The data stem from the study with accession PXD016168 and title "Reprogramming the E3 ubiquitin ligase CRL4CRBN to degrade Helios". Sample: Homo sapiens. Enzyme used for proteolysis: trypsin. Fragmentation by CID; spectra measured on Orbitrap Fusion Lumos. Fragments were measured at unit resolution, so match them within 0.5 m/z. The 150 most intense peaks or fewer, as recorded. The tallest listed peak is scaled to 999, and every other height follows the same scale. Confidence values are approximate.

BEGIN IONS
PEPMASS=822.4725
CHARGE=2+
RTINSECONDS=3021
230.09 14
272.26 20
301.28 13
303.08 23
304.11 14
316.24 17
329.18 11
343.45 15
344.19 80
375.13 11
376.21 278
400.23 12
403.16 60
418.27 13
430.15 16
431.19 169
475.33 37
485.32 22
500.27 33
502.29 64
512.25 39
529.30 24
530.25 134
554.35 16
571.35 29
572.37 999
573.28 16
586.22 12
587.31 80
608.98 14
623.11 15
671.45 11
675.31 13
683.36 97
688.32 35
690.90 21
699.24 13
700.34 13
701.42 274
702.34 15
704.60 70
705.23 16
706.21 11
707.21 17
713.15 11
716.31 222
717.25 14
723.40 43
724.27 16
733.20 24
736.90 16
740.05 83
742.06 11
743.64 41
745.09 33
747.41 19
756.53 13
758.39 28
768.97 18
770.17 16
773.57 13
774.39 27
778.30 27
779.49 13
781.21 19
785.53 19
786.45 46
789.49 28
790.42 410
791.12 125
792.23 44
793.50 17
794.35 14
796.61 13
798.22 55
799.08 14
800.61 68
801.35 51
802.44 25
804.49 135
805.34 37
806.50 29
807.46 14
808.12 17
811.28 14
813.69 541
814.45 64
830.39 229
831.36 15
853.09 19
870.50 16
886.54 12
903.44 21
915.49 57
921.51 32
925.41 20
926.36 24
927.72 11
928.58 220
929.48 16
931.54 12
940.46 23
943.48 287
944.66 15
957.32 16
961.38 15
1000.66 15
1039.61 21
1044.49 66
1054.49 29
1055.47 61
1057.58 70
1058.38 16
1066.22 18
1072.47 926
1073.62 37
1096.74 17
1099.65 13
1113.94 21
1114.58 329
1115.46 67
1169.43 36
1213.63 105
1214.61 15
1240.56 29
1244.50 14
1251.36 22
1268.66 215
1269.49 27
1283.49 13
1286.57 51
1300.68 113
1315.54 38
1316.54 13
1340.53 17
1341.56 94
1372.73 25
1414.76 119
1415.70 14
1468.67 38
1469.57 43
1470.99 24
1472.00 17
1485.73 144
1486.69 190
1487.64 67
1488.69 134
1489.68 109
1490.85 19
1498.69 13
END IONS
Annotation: y1 +K(tmt) at 376.21; y2 +V at 475.33; y3 +P at 572.37; y4 +E at 701.42; y6 +NI at 928.58; y7 +E at 1057.58; y7(2+) at 529.30; y8 +G at 1114.58; y9 +V at 1213.63; y10 +S at 1300.68; b1 +(tmt)-N at 344.19; b2 +S at 431.19; b3 +V at 530.25; b4 +G at 587.31; b5 +E at 716.31; b6 +N at 830.39; b7 +I at 943.48; b8 +E at 1072.47; b9 +P at 1169.43; b10 +V at 1268.66; y4-H2O at 683.36; y7-H2O at 1039.61; b3-H2O at 512.25; b7-H2O at 925.41; b7-NH3 at 926.36; b8-H2O at 1054.49; b8-NH3 at 1055.47; a2 at 403.16; a3 at 502.29; a5 at 688.32; a7 at 915.49; a8 at 1044.49; parent-H2O(2+) at 813.69; y3+i at 573.28; y4+i at 702.34; b5+i at 717.25; b6+i at 831.36; y6+i at 929.48; b7+i at 944.66; y7+i at 1058.38; b8+i at 1073.62; y8+i at 1115.46; y9+i at 1214.61; b10+i at 1269.49
Top candidate: (tmt)-NSVGENIEPVK(tmt)
Probability correct: 0.99
Competing matches: nothing close
PTMs: a TMT 6/10/11-plex tag on the N-terminus and a TMT 6/10/11-plex tag on K11; Chemical formula: C66[13C]8H124N16[15N]2O23; Calculated monoisotopic mass: 1642.9296 Da; Explained intensity: 62%; Backbone bonds with an ion: 10 of 10; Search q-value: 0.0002; Species: Homo sapiens; Order not shown by the fragments: none